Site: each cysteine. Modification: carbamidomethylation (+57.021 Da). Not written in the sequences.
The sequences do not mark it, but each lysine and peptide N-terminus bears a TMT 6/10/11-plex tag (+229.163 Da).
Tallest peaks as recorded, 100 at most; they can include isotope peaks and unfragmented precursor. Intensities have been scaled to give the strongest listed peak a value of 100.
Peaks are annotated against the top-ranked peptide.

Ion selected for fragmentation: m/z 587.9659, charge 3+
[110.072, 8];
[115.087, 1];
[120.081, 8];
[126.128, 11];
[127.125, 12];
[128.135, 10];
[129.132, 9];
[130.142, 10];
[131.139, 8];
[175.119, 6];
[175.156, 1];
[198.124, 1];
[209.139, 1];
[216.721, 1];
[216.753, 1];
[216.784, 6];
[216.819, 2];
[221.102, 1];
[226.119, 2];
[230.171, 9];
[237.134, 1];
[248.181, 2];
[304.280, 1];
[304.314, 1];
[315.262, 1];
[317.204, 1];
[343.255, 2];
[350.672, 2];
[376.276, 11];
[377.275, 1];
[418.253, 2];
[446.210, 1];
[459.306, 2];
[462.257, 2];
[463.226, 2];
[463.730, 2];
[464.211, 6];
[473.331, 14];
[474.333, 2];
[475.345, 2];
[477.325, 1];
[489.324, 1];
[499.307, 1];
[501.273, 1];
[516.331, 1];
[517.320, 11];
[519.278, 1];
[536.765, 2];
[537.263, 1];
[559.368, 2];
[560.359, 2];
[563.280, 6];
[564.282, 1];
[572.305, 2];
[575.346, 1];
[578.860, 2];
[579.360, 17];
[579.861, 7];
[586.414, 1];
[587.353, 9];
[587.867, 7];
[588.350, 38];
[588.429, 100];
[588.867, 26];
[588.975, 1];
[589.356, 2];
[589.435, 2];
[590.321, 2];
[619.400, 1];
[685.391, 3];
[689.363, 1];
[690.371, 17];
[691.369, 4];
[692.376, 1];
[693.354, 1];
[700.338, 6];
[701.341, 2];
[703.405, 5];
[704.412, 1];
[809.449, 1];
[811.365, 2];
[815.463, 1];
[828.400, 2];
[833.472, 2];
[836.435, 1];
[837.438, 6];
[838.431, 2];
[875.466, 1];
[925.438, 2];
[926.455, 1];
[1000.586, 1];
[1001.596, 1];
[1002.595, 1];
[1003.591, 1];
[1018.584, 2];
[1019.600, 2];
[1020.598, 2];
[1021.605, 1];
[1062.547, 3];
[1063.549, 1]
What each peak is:
* 110.07 = Imm-H
* 120.08 = Imm-F
* 126.13 = reporter ion
* 127.13 = reporter ion
* 128.14 = reporter ion
* 129.13 = reporter ion
* 130.14 = reporter ion
* 131.14 = reporter ion
* 175.12 = y1
* 230.17 = cleaved tag
* 350.67 = y6 2+
* 462.26 = b2
* 463.23 = y8 2+
* 463.73 = y8 2+ isotope
* 464.21 = y4
* 536.77 = y9 2+
* 537.26 = y9 2+ isotope
* 563.28 = y5
* 564.28 = y5 isotope
* 575.35 = b3
* 690.37 = b4
* 691.37 = b4 isotope
* 692.38 = b4 2nd isotope
* 693.35 = b10 2+
* 700.34 = y6
* 701.34 = y6 isotope
* 809.45 = a5
* 811.37 = y7-NH3
* 828.40 = y7
* 837.44 = b5
* 925.44 = y8
* 1062.55 = b7
* 1063.55 = b7 isotope
ID: TMLDFPQHVSSDR
P(correct): 99%
PTMs: only the fixed ones
Elemental formula: C73[13C]4H121N20[15N]O24S
Mass error: +2.3 ppm
Matched intensity: 33%
Backbone bonds with an ion: 10 of 12
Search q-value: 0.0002
Organism: Rattus norvegicus
Residues the ladder does not order: T1-M2, S11-D12

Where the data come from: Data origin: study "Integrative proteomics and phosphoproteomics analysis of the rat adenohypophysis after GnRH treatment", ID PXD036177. The biological material was derived from Rattus norvegicus. The sample: material: adenohypophysis; multiplexed conditions: negative control and GnRH (gonadorelin) treated. The peptides result from digestion with trypsin. The peptide ions were fragmented by HCD; the mass spectrometer was Q Exactive HF.